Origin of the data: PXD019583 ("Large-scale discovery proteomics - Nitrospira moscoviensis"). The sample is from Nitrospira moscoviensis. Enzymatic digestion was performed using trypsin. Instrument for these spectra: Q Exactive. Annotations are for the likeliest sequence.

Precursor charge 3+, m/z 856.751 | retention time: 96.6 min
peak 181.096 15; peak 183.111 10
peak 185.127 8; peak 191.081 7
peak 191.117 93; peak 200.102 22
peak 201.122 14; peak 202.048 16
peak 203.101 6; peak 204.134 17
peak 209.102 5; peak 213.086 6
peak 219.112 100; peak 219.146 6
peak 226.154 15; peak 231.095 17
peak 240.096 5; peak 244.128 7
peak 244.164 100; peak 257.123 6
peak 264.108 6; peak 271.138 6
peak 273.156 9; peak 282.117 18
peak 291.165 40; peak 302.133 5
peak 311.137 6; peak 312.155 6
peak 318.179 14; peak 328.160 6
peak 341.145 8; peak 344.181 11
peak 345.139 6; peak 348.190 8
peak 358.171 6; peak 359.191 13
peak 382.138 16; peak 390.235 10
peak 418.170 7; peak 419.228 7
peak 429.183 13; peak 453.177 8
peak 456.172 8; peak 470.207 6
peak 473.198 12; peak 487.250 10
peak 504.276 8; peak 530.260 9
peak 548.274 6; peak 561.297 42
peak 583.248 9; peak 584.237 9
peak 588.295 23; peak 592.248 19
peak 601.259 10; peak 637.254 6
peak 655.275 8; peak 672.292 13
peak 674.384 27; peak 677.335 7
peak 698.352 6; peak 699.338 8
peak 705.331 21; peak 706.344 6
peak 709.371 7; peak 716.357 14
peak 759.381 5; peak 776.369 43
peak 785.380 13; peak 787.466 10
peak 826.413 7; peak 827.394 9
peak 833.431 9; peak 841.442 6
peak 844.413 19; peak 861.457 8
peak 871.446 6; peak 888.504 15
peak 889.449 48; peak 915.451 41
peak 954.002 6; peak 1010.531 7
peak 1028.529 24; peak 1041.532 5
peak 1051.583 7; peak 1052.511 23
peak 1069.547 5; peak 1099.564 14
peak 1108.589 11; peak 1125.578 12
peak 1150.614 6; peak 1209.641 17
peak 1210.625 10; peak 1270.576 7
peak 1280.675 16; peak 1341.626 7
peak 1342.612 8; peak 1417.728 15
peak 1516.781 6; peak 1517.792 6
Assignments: 226.154: y2-H2O, 244.128: y4^2, 244.164: y2, 264.108: b3-H2O, 271.138: internal AQA, 282.117: b3, 328.160: internal AQQ, 341.145: internal QDP, 345.139: internal TQD, 348.190: internal YLA, 358.171: internal QQT, 359.191: y3, 418.170: internal W(+31.99)AQ, 429.183: b4, 453.177: internal YW(+31.99)A, 473.198: internal QTQD, 487.250: y4, 588.295: y5, 592.248: b5, 677.335: a6, 705.331: b6, 716.357: y6, 776.369: b7, 827.394: b14^2, 844.413: y7, 861.457: a8, 871.446: b8-H2O, 889.449: b8, 915.451: y8, 1010.531: y9-H2O, 1028.529: y9, 1052.511: b9, 1099.564: y10, 1270.576: b10, 1341.626: b11
Proposed sequence: GSHFYLALYW(+31.99)AQALAQQTQDPK (confidence 0.90)
Theoretical neutral mass: 2567.2445 Da; Intensity explained: 41%; Bond coverage: 18 of 21; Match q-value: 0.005; Protein match: Isocitrate dehydrogenase [NADP] (idh, A0A0K2G8E9); Protein positions: 659-680; Neutral mass: 2567.231 Da